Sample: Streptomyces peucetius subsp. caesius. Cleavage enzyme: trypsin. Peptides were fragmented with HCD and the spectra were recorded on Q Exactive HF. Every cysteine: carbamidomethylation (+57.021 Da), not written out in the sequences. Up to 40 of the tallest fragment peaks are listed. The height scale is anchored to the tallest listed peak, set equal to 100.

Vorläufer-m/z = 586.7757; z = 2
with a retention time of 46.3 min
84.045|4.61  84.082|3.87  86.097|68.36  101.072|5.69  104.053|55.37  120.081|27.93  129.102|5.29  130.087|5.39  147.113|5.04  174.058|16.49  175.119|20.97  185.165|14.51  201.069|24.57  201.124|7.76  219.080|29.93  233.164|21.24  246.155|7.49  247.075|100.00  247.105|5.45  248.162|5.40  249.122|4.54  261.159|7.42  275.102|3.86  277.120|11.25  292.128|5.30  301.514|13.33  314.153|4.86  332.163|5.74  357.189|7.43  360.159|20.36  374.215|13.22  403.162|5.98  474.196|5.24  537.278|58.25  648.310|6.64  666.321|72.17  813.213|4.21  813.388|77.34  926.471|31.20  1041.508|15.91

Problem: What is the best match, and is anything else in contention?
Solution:
#1 MDLFEYQAR (prob. 99%)

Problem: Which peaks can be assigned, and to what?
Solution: 247.08 [b2] | 813.39 [y6] | 666.32 [y5] | 86.10 [Imm-L/I] | 537.28 [y4] | 104.05 [Imm-M] | 926.47 [y7] | 219.08 [a2] | 120.08 [Imm-F] | 233.16 [internal-LF-CO] | 175.12 [y1] | 360.16 [b3] | 1041.51 [y8] | 374.22 [y3] | 277.12 [internal-FE] | 246.16 [y2] | 357.19 [y3-NH3] | 261.16 [internal-LF] | 648.31 [y5-H2O] | 332.16 [a3] | 101.07 [Imm-Q] | 292.13 [internal-YQ] | 84.05 [Imm-E-H2O] | 249.12 [internal-FE-CO]

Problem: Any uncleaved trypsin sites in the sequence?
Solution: None were missed.

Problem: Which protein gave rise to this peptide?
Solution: Succinate--CoA ligase [ADP-forming] subunit beta (sucC, A0ABY6IA98), residues 1 to 9.

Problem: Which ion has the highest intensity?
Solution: The peak at m/z 247.075 is b2: the first 2 residues (MD), charge 1+.

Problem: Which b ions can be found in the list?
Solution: b2 and b3.